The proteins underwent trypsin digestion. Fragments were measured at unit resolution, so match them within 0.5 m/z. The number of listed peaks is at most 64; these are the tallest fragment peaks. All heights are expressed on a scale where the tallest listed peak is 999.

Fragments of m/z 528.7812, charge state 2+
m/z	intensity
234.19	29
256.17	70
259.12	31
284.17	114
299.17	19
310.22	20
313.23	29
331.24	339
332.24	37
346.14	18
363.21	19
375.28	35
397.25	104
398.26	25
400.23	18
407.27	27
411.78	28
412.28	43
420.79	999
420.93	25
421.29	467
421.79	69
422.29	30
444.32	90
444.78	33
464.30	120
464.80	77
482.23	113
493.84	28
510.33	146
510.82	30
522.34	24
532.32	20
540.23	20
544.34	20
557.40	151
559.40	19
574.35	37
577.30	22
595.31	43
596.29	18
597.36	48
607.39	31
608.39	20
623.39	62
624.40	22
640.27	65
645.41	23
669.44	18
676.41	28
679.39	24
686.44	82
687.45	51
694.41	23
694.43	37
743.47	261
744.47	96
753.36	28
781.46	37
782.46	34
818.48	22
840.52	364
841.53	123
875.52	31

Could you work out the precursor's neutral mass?
1055.548 Da; that is (m/z − 1.00728) times 2.

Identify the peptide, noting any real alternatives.
* ESPGELLPSK [99%]

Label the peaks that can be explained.
234.19,y2
313.23,y3-18
331.24,y3
420.79,y8(2+)
444.32,y4
464.30,y9(2+)
482.23,b5-18
557.40,y5
595.31,b6-18
686.44,y6
743.47,y7
744.47,y7 M+1
840.52,y8
841.53,y8 M+1